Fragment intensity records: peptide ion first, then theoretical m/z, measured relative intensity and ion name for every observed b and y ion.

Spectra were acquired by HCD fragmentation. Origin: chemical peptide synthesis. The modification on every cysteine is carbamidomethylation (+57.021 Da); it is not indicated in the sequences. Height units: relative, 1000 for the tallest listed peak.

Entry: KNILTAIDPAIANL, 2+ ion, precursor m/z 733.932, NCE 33
132.102 [70] y1 | 243.145 [40] b2 | 246.145 [500] y2 | 317.182 [190] y3 | 356.229 [120] b3 | 377.745 [20] b7(2+) | 430.266 [40] y4 | 435.258 [90] b8(2+) | 469.313 [190] b4 | 483.785 [500] b9(2+)
519.303 [170] b10(2+) | 570.361 [140] b5 | 575.845 [70] b11(2+) | 598.356 [130] y6 | 611.364 [30] b12(2+) | 641.398 [200] b6 | 713.383 [30] y7 | 754.482 [350] b7 | 869.509 [660] b8 | 966.562 [10] b9
1037.599 [1000] b10 | 1150.683 [200] b11 | 1221.720 [110] b12

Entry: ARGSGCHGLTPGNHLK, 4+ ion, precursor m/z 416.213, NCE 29
147.113 [100] y1 | 199.132 [70] y3(2+) | 256.153 [20] y4(2+) | 260.197 [80] y2 | 333.190 [370] y6(2+) | 358.533 [50] y10(3+) | 363.659 [210] b7(2+) | 372.199 [10] b4 | 383.714 [60] y7(2+) | 392.169 [1000] b8(2+)
397.256 [90] y3 | 429.220 [70] b5 | 448.711 [590] b9(2+) | 468.218 [50] b14(3+) | 499.235 [420] b10(2+) | 505.913 [10] b15(3+) | 511.299 [100] y4 | 537.296 [60] y10(2+) | 568.320 [270] y5 | 576.272 [70] b12(2+)
589.251 [270] b6 | 633.294 [120] b13(2+) | 665.373 [370] y6 | 726.310 [30] b7 | 766.421 [20] y7 | 783.331 [30] b8 | 896.416 [20] b9 | 997.463 [30] b10

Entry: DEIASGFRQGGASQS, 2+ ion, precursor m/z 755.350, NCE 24
106.050 [10] y1 | 234.108 [290] y2 | 245.077 [1000] b2 | 321.140 [250] y3 | 358.161 [860] b3 | 392.178 [50] y4 | 429.198 [440] b4 | 449.199 [50] y5 | 506.221 [110] y6 | 516.230 [170] b5
541.255 [50] y11(2+) | 559.765 [60] b11(2+) | 573.251 [50] b6 | 576.773 [160] y12(2+) | 595.283 [140] b12(2+) | 633.315 [230] y13(2+) | 634.279 [90] y7 | 638.799 [130] b13(2+) | 697.837 [20] y14(2+) | 702.829 [220] b14(2+)
720.320 [70] b7 | 790.380 [260] y8 | 876.421 [190] b8 | 937.449 [150] y9 | 994.470 [440] y10 | 1004.480 [170] b9 | 1061.501 [110] b10 | 1081.502 [660] y11 | 1118.522 [100] b11 | 1152.539 [510] y12
1189.560 [350] b12 | 1265.623 [50] y13 | 1276.592 [230] b13

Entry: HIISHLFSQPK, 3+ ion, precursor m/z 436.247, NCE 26
147.113 [190] y1 | 244.166 [580] y2 | 251.150 [300] b2 | 294.666 [890] b5(2+) | 351.208 [470] b6(2+) | 360.208 [130] y6(2+) | 364.234 [30] b3 | 424.742 [140] b7(2+) | 428.737 [140] y7(2+) | 451.266 [210] b4
459.256 [400] y4 | 468.259 [110] b8(2+) | 472.253 [150] y8(2+) | 528.795 [350] y9(2+) | 532.288 [220] b9(2+) | 585.338 [310] y10(2+) | 588.325 [480] b5 | 606.325 [1000] y5 | 701.409 [110] b6 | 719.409 [430] y6
943.500 [50] y8

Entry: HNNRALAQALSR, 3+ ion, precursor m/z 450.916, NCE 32
175.119 [100] y1 | 252.109 [60] b2 | 261.630 [60] b4(2+) | 262.151 [40] y2 | 297.149 [60] b5(2+) | 353.691 [110] b6(2+) | 375.235 [60] y3 | 389.209 [70] b7(2+) | 446.272 [170] y4 | 453.239 [140] b8(2+)
488.757 [90] b9(2+) | 493.299 [20] y9(2+) | 545.299 [10] b10(2+) | 550.320 [220] y10(2+) | 574.331 [120] y5 | 593.290 [20] b5 | 607.342 [1000] y11(2+) | 645.368 [130] y6 | 706.374 [20] b6 | 758.452 [40] y7
777.411 [40] b7 | 829.489 [50] y8 | 976.507 [10] b9

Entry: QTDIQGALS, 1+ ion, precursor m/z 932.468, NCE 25
219.134 [20] y2 | 230.114 [80] b2 | 345.140 [250] b3 | 347.193 [30] y4 | 458.225 [590] b4 | 475.251 [630] y5 | 586.283 [730] b5 | 588.335 [110] y6 | 643.305 [190] b6 | 703.362 [30] y7
714.342 [1000] b7 | 827.426 [800] b8